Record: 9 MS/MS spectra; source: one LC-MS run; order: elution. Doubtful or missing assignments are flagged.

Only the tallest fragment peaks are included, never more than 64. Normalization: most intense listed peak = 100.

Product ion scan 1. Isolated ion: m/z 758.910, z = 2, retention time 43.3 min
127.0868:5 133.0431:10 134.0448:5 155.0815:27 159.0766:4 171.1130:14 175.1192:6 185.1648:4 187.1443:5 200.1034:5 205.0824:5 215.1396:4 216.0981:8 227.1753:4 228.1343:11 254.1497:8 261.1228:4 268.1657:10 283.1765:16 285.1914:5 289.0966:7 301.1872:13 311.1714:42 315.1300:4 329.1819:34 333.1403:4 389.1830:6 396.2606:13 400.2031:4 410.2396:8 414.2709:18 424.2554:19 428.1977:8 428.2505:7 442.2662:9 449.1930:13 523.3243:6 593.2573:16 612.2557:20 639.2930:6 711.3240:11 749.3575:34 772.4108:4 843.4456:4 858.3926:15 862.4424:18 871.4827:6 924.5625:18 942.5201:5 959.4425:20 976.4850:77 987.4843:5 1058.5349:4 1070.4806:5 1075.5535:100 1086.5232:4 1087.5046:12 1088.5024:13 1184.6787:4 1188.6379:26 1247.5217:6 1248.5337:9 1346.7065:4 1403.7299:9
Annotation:
- y1, 134.0448
- y2, 205.0824
- y3, 333.1403
- y5, 593.2573
- y6, 749.3575
- y7, 862.4424
- y8, 976.4850
- y9, 1075.5535
- y10, 1188.6379
- y12, 1346.7065
- y13, 1403.7299
- b2, 171.1130
- b3, 228.1343
- b4, 329.1819
- b5, 442.2662
- b9, 924.5625
- b11, 1184.6787
- y3-H2O, 315.1300
- y9-NH3, 1058.5349
- b4-H2O, 311.1714
- b5-H2O, 424.2554
- b6-H2O, 523.3243
- a4, 301.1872
- a5, 414.2709
- internal GT, 159.0766
- internal TI-CO, 187.1443
- internal QA, 200.1034
- internal TI, 215.1396
- internal GGT, 216.0981
- internal PY, 261.1228
- internal PYQ, 389.1830
- internal TIVN, 428.2505
ID: LGGTIVNIRPYQAD
P(correct): 0.99
Calculated monoisotopic mass: 1515.8045 Da
Species: Synechocystis sp.
Termini: one end was not made by the enzyme

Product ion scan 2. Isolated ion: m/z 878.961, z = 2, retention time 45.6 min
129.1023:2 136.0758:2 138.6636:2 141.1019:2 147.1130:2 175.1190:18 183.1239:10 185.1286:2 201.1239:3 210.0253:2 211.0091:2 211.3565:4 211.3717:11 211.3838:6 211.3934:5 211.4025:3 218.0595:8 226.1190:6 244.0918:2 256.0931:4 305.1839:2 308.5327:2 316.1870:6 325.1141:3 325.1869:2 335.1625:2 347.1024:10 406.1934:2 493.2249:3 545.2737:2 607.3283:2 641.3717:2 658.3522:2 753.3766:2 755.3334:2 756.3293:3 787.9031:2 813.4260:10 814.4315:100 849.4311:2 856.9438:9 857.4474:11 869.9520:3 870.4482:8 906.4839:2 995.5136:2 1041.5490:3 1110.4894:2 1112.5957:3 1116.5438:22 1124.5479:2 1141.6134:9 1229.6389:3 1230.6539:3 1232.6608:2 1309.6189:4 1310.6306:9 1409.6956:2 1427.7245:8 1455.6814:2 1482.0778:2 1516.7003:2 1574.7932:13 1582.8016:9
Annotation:
- y1, 175.1190
- y10, 1116.5438
- y11, 1229.6389
- y13, 1427.7245
- y14, 1574.7932
- y14++, 787.9031
- b1, 183.1239
- b5, 641.3717
- b10, 1141.6134
- b14, 1582.8016
- precursor-H2O++, 869.9520
- precursor-NH3++, 870.4482
ID: (+26.02)-RFPTLPAANFPNTER
P(correct): 0.40

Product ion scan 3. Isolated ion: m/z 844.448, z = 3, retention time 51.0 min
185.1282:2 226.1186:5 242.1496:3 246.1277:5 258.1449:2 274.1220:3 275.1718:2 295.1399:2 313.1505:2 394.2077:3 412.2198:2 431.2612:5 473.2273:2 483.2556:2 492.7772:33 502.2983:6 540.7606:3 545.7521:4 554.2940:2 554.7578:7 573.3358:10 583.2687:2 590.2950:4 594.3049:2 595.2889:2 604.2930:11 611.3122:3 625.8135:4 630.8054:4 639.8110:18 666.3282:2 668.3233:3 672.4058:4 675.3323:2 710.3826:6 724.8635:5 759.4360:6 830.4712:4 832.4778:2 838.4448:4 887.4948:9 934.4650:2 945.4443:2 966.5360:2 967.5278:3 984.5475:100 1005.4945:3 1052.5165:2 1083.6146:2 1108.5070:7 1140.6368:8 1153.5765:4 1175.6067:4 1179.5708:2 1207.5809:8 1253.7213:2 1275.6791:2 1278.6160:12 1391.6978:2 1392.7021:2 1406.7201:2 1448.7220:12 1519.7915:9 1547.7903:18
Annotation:
- y2, 275.1718
- y4, 431.2612
- y5, 502.2983
- y6, 573.3358
- y7, 672.4058
- y8, 759.4360
- y9, 830.4712
- y10, 887.4948
- y11, 984.5475
- y11++, 492.7772
- y12, 1083.6146
- y13, 1140.6368
- y14, 1253.7213
- b2, 274.1220
- b8, 945.4443
- b8++, 473.2273
- b9, 1108.5070
- b9++, 554.7578
- b10, 1207.5809
- b10++, 604.2930
- b11, 1278.6160
- b11++, 639.8110
- b12, 1391.6978
- b13, 1448.7220
- b13++, 724.8635
- b14, 1547.7903
- y2-NH3, 258.1449
- y11-H2O, 966.5360
- y11-NH3, 967.5278
- b9-H2O++, 545.7521
- b10-H2O++, 595.2889
- b11-H2O++, 630.8054
- a2, 246.1277
- a14, 1519.7915
- precursor-H2O+++, 838.4448
- internal AL, 185.1282
- internal PGA, 226.1186
- internal ALG, 242.1496
- internal PGAS, 313.1505
- internal PGASV, 412.2198
- internal PGASVA, 483.2556
- b12 M+1, 1392.7021
ID: C(+57.02)LN(+0.98)GLRETYVALGVPGASVAAGVQK
P(correct): 0.90
Calculated monoisotopic mass: 2530.3214 Da
Species: Synechocystis sp.

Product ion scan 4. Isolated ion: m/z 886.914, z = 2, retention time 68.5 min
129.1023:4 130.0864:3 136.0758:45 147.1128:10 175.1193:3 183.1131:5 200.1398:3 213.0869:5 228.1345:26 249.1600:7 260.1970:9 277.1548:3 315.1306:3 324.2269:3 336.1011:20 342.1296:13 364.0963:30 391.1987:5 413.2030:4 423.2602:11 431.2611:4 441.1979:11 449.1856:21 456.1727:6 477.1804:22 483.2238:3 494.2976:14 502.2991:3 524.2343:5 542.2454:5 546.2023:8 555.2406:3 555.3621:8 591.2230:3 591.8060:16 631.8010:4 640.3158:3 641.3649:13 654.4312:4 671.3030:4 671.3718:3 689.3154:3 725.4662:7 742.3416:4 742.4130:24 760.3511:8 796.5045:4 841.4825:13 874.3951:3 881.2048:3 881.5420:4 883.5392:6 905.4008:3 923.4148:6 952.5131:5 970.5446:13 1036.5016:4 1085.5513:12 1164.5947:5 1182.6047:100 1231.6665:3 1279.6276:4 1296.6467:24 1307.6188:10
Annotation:
- y1, 147.1128
- y2, 260.1970
- y3, 423.2602
- y4, 494.2976
- y5, 641.3649
- y6, 742.4130
- y7, 841.4825
- y9, 1085.5513
- y10, 1182.6047
- y10++, 591.8060
- y11, 1296.6467
- b3, 364.0963
- b4, 477.1804
- b5, 591.2230
- y1-H2O, 129.1023
- y1-NH3, 130.0864
- y8-H2O, 952.5131
- y10-H2O, 1164.5947
- y11-NH3, 1279.6276
- y11-NH3++, 640.3158
- a3, 336.1011
- a4, 449.1856
- internal IN-CO, 200.1398
- internal PD, 213.0869
- internal IN, 228.1345
- internal YI-CO, 249.1600
- internal YI, 277.1548
- internal PDE, 342.1296
- internal YIN, 391.1987
- internal PDEV, 441.1979
- internal NPDE, 456.1727
- internal TFAY, 483.2238
- internal PDEVT, 542.2454
- internal PDEVTF, 689.3154
- immonium Y, 136.0758
ID: C(+39.99)GYINPDEVTFAYLK
P(correct): 0.70

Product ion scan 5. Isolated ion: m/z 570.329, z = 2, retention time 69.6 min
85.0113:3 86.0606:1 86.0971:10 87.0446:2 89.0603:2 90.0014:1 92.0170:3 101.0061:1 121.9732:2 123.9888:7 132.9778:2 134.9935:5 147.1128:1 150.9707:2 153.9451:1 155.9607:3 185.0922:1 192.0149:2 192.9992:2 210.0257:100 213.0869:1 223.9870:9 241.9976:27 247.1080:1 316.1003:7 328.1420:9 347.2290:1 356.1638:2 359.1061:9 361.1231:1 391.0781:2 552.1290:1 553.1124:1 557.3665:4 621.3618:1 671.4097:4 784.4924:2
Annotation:
- y1, 147.1128
- y3, 347.2290
- y5, 557.3665
- y6, 671.4097
- y7, 784.4924
- b3, 356.1638
- immonium L/I, 86.0971
ID: C(+39.99)LVINPILSK
P(correct): 0.40

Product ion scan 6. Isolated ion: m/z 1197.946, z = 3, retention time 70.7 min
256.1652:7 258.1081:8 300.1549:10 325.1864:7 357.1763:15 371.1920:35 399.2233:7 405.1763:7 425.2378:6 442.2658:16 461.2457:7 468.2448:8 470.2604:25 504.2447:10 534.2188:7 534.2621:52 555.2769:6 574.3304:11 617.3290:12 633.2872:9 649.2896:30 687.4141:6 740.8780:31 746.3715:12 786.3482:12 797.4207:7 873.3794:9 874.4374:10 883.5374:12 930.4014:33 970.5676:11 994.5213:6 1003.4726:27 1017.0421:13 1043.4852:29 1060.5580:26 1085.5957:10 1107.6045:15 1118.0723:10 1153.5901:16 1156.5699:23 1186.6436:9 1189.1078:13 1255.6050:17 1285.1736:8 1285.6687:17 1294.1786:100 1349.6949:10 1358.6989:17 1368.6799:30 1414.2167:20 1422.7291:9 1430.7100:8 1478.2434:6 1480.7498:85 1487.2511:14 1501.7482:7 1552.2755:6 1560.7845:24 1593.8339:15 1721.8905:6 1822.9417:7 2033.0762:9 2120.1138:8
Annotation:
- y5, 534.2621
- y6, 649.2896
- y7, 786.3482
- y8, 873.3794
- y9, 930.4014
- y10, 1043.4852
- y11, 1156.5699
- y14, 1480.7498
- y14++, 740.8780
- y15, 1593.8339
- y15++, 797.4207
- y16, 1721.8905
- y17, 1822.9417
- y19, 2033.0762
- y19++, 1017.0421
- y20, 2120.1138
- y20++, 1060.5580
- y21++, 1118.0723
- y22++, 1153.5901
- y23++, 1189.1078
- y25++, 1294.1786
- y26++, 1358.6989
- y27++, 1422.7291
- y28++, 1487.2511
- y29++, 1560.7845
- b3, 256.1652
- b4, 371.1920
- b5, 470.2604
- b6, 617.3290
- b7, 746.3715
- b8, 874.4374
- b9, 1003.4726
- y25-H2O++, 1285.1736
- y25-NH3++, 1285.6687
- y26-H2O++, 1349.6949
- y27-NH3++, 1414.2167
- y28-H2O++, 1478.2434
- y29-NH3++, 1552.2755
- a5, 442.2658
- internal EQ, 258.1081
- internal ALD, 300.1549
- internal PQV, 325.1864
- internal ALDV, 399.2233
- internal FEQ, 405.1763
- internal QEPL, 468.2448
- internal VFEQ, 504.2447
- internal FEQE, 534.2188
- internal PLAADS, 555.2769
ID: AALDVFEQEPLAADSPLTQLPQVILGSHN(+0.98)GSNTR picked at isotope +2
P(correct): 0.85
Calculated monoisotopic mass: 3588.8060 Da
Species: Synechocystis sp.

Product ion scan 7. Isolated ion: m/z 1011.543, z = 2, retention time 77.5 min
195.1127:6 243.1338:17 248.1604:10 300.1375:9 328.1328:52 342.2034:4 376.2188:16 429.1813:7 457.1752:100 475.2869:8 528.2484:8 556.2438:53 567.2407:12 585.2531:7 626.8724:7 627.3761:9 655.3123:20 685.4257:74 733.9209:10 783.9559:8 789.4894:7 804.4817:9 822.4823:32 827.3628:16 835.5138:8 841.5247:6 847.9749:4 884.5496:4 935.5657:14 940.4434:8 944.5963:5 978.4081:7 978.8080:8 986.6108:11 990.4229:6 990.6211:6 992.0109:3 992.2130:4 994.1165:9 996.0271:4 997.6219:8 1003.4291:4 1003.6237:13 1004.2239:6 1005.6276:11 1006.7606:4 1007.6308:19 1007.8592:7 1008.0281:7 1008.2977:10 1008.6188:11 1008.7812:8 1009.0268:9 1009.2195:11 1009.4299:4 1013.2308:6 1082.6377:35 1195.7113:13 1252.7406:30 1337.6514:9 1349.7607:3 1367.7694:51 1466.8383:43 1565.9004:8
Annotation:
- y2, 248.1604
- y4, 376.2188
- y5, 475.2869
- y7, 685.4257
- y8, 822.4823
- y9, 935.5657
- y10, 1082.6377
- y11, 1195.7113
- y12, 1252.7406
- y12++, 626.8724
- y13, 1367.7694
- y14, 1466.8383
- y14++, 733.9209
- y15, 1565.9004
- y16++, 847.9749
- b3, 328.1328
- b4, 457.1752
- b5, 556.2438
- b6, 655.3123
- b8, 827.3628
- b9, 940.4434
- b12, 1337.6514
- y13-H2O, 1349.7607
- a3, 300.1375
- a4, 429.1813
- a5, 528.2484
- internal LE, 243.1338
- internal LEV, 342.2034
- y12++ M+1, 627.3761
ID: C(+39.99)ALEVVDGLFLHPLVGATK
P(correct): 0.70

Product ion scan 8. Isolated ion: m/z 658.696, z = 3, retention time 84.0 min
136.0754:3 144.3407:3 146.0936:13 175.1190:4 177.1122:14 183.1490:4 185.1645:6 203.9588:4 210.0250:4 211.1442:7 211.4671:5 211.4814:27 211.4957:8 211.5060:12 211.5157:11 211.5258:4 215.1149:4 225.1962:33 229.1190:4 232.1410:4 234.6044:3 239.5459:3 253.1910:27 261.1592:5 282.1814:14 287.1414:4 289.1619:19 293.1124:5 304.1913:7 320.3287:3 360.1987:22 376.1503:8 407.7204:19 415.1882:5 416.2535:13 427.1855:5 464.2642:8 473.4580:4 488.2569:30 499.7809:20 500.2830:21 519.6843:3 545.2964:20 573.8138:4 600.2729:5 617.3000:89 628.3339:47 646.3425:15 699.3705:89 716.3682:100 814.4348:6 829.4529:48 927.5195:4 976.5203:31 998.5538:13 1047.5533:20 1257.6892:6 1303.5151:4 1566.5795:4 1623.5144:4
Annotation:
- y1, 175.1190
- y2, 232.1410
- y3, 289.1619
- y4, 360.1987
- y5, 488.2569
- y6, 617.3000
- y7, 716.3682
- y8, 829.4529
- y9, 976.5203
- y10, 1047.5533
- y12, 1257.6892
- b2, 253.1910
- b3, 416.2535
- b4, 545.2964
- b5, 646.3425
- b7, 814.4348
- b8, 927.5195
- b9, 998.5538
- y2-NH3, 215.1149
- y6-NH3, 600.2729
- b5-H2O, 628.3339
- b6-H2O, 699.3705
- a2, 225.1962
- internal PL-CO, 183.1490
- internal PL, 211.1442
- internal VE, 229.1190
- internal FL, 261.1592
- internal APL, 282.1814
- internal YE, 293.1124
- immonium Y, 136.0754
ID: (+26.02)-LLYETAPLAFLVEQAGGR
P(correct): 0.85
Calculated monoisotopic mass: 1973.0622 Da
Species: Synechocystis sp.

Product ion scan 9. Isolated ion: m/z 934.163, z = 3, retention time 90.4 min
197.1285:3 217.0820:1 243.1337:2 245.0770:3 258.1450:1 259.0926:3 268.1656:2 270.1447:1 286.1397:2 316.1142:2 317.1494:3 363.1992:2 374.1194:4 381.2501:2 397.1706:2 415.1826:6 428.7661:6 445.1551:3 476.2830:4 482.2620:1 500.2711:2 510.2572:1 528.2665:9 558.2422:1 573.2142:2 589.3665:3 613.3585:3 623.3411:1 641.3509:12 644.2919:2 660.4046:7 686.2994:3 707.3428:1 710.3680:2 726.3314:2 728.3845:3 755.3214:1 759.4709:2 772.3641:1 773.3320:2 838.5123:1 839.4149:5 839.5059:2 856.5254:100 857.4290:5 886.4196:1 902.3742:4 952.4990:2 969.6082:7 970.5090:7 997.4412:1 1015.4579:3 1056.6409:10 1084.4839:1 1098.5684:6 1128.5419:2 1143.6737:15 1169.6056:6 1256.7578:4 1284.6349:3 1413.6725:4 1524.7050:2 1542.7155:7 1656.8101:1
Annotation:
- y3, 363.1992
- y4, 476.2830
- y5, 589.3665
- y6, 660.4046
- y7, 759.4709
- y8, 856.5254
- y8++, 428.7661
- y9, 969.6082
- y10, 1056.6409
- y11, 1143.6737
- y12, 1256.7578
- b3, 286.1397
- b4, 415.1826
- b5, 528.2665
- b6, 641.3509
- b7, 728.3845
- b8, 857.4290
- b9, 970.5090
- b10, 1098.5684
- b11, 1169.6056
- b12, 1284.6349
- b13, 1413.6725
- b14, 1542.7155
- y8-H2O, 838.5123
- y8-NH3, 839.5059
- b4-H2O, 397.1706
- b5-H2O, 510.2572
- b6-H2O, 623.3411
- b7-H2O, 710.3680
- b8-H2O, 839.4149
- b9-H2O, 952.4990
- b14-H2O, 1524.7050
- a3, 258.1450
- a5, 500.2711
- a6, 613.3585
- internal PV, 197.1285
- internal SE, 217.0820
- internal LE, 243.1337
- internal DE, 245.0770
- internal EE, 259.0926
- internal PVA, 268.1656
- internal ADE, 316.1142
- internal DEE, 374.1194
- internal IPVA, 381.2501
- internal ADEE, 445.1551
ID: N(+0.98)GLELLSELQADEELSSIPVALLTSR picked at isotope +2
P(correct): 0.90
Calculated monoisotopic mass: 2797.4597 Da
Species: Synechocystis sp.

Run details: The sample under study is from Synechocystis sp. PCC 6803 substr. GT-I. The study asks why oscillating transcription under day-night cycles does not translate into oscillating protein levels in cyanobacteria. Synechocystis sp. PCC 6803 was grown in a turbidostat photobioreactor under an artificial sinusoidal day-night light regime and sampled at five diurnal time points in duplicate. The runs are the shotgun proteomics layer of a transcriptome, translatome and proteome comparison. Sample conditions: strain: PCC 6803 substrain GT-I; material: cells; medium: BG-11; setting: turbidostat photobioreactor, artificial day-night light regime, 7% CO2. The enzyme used for digestion was trypsin. Run on Q Exactive HF, fragmented with HCD.